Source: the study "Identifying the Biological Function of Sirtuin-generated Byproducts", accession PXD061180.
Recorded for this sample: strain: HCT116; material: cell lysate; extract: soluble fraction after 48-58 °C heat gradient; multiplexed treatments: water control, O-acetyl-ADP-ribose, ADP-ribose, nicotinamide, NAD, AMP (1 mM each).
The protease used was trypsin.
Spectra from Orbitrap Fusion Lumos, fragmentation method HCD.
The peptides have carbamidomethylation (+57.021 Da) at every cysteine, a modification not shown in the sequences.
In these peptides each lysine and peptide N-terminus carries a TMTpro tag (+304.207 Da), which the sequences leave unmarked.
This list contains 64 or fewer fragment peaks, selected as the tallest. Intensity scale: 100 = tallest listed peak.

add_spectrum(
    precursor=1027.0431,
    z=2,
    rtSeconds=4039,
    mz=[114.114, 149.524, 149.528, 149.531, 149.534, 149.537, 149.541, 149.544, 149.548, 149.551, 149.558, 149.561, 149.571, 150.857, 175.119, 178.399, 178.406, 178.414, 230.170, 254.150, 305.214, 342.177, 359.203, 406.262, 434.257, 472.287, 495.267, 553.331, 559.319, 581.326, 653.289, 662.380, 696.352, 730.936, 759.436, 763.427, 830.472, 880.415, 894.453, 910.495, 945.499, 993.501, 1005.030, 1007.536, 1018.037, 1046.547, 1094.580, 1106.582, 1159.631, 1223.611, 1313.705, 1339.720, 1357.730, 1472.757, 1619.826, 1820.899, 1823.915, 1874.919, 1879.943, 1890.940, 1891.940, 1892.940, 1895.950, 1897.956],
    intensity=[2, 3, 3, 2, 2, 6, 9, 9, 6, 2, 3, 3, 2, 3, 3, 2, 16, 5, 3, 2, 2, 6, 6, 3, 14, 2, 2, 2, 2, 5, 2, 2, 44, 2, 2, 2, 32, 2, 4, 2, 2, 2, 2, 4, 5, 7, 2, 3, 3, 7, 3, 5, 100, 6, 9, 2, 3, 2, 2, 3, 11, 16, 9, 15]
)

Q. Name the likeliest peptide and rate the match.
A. {"EFDPTITDASLSLPSR": "secure, 99%"}

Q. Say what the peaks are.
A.
y1	175.119
y3	359.203
y4	472.287
y5	559.319
y7	759.436
y8	830.472
y9	945.499
y10	1046.547
y11	1159.631
y13	1357.730
y14	1472.757
y15	1619.826
b1	434.257
b2	581.326
b3	696.352
b5	894.453
b6	1007.536
b8	1223.611
y3-NH3	342.177
y13-H2O	1339.720
a1	406.262
a2	553.331
precursor-H2O++	1018.037
whole tag	305.214